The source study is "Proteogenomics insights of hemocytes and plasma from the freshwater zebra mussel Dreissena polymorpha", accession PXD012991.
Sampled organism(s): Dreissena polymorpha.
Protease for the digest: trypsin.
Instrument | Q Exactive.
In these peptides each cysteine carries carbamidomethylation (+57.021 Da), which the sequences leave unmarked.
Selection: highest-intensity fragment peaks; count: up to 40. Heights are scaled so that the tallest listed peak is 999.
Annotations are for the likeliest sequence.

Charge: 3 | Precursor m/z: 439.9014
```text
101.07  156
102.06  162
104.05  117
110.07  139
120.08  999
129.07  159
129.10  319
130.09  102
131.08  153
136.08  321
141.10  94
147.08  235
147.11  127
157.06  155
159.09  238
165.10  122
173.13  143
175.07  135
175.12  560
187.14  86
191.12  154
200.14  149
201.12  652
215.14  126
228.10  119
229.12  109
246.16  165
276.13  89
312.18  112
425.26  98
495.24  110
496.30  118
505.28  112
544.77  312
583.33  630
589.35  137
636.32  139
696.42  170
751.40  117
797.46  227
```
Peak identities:
101.07  imm Q
110.07  imm H
120.08  imm F
147.08  a2
157.06  b2-18
173.13  internal-IS-28
175.07  b2
175.12  y1
187.14  internal-TI-28
201.12  internal-IS
215.14  internal-TI
228.10  b3-18
276.13  internal-FQ
312.18  y2
425.26  y3
496.30  y4
583.33  y5
696.42  y6
797.46  y7
Candidates, best first:
1. SSAFQTISALHR (firm, 99%)
Molecular formula: C57H92N18O18; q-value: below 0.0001; Species: Dreissena polymorpha; Measured neutral mass: 1316.682 Da; Stretches of unproven order: A3-Q5